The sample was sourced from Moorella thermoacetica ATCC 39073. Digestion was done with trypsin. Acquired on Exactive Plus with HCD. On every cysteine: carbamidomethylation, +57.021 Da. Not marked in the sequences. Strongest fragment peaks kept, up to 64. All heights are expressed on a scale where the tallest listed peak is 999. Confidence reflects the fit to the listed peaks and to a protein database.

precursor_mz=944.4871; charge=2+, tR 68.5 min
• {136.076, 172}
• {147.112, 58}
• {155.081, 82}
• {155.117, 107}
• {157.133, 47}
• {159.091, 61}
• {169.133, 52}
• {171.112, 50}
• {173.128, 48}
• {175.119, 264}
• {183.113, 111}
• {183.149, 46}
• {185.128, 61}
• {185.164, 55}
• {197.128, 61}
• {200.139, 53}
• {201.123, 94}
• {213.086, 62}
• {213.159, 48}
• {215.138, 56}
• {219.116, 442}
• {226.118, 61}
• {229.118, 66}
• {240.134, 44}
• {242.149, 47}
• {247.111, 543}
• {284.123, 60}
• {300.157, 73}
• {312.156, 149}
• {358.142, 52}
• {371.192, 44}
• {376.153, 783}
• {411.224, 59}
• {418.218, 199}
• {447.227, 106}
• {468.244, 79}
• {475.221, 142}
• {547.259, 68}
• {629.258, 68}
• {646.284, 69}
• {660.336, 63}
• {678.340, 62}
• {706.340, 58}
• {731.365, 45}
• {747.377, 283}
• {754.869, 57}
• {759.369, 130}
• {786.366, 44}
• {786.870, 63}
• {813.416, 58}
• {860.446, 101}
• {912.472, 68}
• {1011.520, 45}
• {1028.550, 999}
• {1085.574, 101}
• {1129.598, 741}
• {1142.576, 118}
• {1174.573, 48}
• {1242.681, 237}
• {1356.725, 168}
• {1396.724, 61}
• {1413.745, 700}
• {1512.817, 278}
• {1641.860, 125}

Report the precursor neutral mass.
Using (m/z − 1.00728) × 2, the mass is 1886.960 Da.

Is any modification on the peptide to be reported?
Modified: yes (oxidation on M1).

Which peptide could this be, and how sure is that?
{"M(+15.99)VEVGNITPAISLEGWR": "99%"}

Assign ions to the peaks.
1028.550 [y9], 376.153 [b3], 1129.598 [y10], 1413.745 [y13], 247.111 [b2], 219.116 [a2], 747.377 [y6], 1512.817 [y14], 175.119 [y1], 1242.681 [y11], 418.218 [y3], 1356.725 [y12], 312.156 [b3-64], 475.221 [b4], 759.369 [b7], 1641.860 [y15], 183.113 [b2-64], 447.227 [a4], 201.123 [internal IS], 468.244 [b5-64], 300.157 [internal LEG], 646.284 [b6], 629.258 [b6-17], 547.259 [y4], 229.118 [internal VE], 159.091 [imm W], 1396.724 [y13-17], 197.128 [internal IT-18], 185.128 [internal AI], 411.224 [b4-64], 215.138 [internal IT], 358.142 [b3-18], 173.128 [internal IS-28], 157.133 [internal AI-28], 1011.520 [y9-17]

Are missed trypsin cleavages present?
Zero missed sites.